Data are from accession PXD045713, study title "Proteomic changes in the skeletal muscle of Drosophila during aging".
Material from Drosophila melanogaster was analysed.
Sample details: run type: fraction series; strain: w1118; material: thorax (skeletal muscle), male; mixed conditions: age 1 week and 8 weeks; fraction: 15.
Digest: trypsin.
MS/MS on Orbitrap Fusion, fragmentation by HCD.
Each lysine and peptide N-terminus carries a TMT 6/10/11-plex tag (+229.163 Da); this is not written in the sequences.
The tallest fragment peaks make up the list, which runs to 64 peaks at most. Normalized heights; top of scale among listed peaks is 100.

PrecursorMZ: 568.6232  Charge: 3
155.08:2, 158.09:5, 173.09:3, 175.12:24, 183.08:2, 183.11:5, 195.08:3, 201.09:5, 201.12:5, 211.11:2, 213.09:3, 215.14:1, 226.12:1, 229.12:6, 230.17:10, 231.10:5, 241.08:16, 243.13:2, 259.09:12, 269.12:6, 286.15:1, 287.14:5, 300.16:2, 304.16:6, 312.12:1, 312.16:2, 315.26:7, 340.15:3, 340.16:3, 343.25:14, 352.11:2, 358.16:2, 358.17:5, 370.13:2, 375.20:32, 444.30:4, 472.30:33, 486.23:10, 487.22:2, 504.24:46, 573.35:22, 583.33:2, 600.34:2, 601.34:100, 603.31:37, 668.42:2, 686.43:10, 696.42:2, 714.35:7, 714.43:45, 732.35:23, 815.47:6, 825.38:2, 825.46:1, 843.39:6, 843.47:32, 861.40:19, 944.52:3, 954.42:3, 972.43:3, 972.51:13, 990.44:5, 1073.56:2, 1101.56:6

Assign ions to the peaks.
175.12 is y1+ | 304.16 is y2+ | 375.20 is y3+ | 504.24 is y4+ | 603.31 is y5+ | 732.35 is y6+ | 861.40 is y7+ | 990.44 is y8+ | 343.25 is b1+ | 472.30 is b2+ | 601.34 is b3+ | 714.43 is b4+ | 843.47 is b5+ | 972.51 is b6+ | 1101.56 is b7+ | 158.09 is y1-NH3+ | 286.15 is y2-H2O+ | 287.14 is y2-NH3+ | 358.17 is y3-NH3+ | 486.23 is y4-H2O+ | 487.22 is y4-NH3+ | 714.35 is y6-H2O+ | 843.39 is y7-H2O+ | 972.43 is y8-H2O+ | 583.33 is b3-H2O+ | 696.42 is b4-H2O+ | 825.46 is b5-H2O+ | 315.26 is a1+ | 444.30 is a2+ | 573.35 is a3+ | 686.43 is a4+ | 815.47 is a5+ | 944.52 is a6+ | 1073.56 is a7+ | 173.09 is internal EA-CO | 183.08 is internal EA-H2O | 201.09 is internal EA | 201.12 is internal EV-CO | 211.11 is internal EV-H2O | 215.14 is internal EL-CO | 229.12 is internal EV | 231.10 is internal EE-CO | 241.08 is internal EE-H2O | 243.13 is internal EL | 259.09 is internal EE | 300.16 is internal VEA | 340.15 is internal EEV-H2O | 358.16 is internal EEV | 230.17 is tag ion

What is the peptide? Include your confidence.
IEELEEEVEAER
Certainty: 99%

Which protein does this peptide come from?
Myosin heavy chain, muscle (Mhc, P05661), residues 1114 to 1125 (other genes whose proteins hold it: 2).